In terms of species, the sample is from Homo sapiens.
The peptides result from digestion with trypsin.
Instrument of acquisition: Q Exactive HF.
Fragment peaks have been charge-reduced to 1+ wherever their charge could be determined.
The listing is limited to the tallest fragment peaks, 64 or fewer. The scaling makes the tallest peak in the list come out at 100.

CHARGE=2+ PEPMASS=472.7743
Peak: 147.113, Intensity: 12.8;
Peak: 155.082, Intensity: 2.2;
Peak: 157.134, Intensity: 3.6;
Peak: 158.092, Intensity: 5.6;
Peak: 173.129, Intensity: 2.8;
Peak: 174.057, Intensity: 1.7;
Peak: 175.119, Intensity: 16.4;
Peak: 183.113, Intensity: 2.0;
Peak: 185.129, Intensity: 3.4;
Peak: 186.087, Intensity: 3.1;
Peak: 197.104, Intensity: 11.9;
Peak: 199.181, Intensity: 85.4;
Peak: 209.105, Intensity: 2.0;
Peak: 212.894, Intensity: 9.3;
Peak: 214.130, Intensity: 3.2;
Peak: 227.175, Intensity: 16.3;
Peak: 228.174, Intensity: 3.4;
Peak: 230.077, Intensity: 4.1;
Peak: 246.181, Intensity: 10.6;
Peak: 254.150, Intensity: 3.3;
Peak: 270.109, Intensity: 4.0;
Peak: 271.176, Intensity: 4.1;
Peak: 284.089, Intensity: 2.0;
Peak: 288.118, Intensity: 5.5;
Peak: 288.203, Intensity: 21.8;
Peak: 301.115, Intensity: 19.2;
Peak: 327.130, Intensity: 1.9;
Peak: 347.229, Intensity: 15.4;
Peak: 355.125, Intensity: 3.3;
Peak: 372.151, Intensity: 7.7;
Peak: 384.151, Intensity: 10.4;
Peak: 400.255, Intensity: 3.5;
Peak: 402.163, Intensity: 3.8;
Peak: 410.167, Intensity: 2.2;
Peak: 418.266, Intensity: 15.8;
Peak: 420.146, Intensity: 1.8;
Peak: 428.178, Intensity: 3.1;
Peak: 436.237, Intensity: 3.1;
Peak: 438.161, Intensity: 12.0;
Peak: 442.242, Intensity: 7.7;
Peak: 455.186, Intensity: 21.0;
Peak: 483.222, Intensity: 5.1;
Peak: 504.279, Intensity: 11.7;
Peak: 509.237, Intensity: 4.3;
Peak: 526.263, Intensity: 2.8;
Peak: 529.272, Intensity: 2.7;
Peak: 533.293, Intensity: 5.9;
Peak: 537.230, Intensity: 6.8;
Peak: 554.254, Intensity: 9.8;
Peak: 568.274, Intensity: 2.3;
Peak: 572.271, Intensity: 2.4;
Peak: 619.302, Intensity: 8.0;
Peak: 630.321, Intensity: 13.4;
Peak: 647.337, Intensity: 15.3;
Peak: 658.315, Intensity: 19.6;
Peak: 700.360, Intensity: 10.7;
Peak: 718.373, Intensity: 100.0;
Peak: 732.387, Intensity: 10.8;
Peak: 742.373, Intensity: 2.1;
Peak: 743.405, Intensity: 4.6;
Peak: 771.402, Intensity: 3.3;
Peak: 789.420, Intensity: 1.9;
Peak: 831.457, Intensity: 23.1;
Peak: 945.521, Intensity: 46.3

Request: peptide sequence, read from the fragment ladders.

The neutral mass calculated from the precursor m/z 472.7743 and charge 2+ is 943.534 Da.

y series, C-terminal residue first, counted from water plus a proton (19.018):
y1 147.113: +128.095 = K
y2 246.181: +99.068 = V
y3 347.229: +101.048 = T
y4 418.266: +71.037 = A
y5 533.293: +115.027 = D
y6 647.337: +114.044 = N
y7 718.373: +71.036 = A
y8 831.457: +113.084 = L/I
Remaining mass between the last y ion and MH+: 113.08 = L/I

Record: peptide IIANDATVK, matched; mass 943.534 Da, calculated. Caveat: nothing in these steps tells L from I.

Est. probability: 99%
Ion assignments:
147.113,y1
157.134,internal-IA-CO
158.092,internal-AN-CO
185.129,internal-IA
186.087,internal-AN
199.181,a2
227.175,b2
230.077,internal-ND
246.181,y2
270.109,internal-DAT-H2O
288.118,internal-DAT
301.115,internal-AND
347.229,y3
372.151,internal-ANDA
400.255,y4-H2O
402.163,internal-NDAT
418.266,y4
533.293,y5
647.337,y6
700.360,y7-H2O
718.373,y7
831.457,y8